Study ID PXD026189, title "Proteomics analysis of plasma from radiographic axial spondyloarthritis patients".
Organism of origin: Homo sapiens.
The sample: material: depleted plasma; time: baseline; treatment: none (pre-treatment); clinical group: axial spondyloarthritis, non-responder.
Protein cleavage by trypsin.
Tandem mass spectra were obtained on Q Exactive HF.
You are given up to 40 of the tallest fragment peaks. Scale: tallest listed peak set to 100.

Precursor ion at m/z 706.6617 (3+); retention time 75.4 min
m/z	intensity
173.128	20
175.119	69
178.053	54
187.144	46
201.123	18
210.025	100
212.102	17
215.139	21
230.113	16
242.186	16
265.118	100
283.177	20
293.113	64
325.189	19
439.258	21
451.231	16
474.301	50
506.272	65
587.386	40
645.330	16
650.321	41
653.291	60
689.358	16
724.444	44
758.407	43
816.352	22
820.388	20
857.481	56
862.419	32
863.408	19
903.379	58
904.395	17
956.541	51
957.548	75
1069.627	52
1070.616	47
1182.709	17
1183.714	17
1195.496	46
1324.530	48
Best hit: YEFILKEYESYSDFER [confident, 99%]
Formula: C99H136N20O32
Theoretical neutral mass: 2116.9630 Da
Precursor error: +0.2 ppm
Matched intensity: 31%
Backbone bonds with an ion: 8 of 15
Source protein: Complement component C8 beta chain (C8B, P07358)
Precursor neutral mass: 2116.963 Da
Order not shown by the fragments: Y1-E2, F3-K6, Y8-E9, S12-D13, F14-E15
Peak annotations: y1 (175.119) | a2 (265.118) | b2 (293.113) | y3 (451.231) | y5 (653.291) | y6 (816.352) | y7 (903.379) | y9 (1195.496) | y10 (1324.530)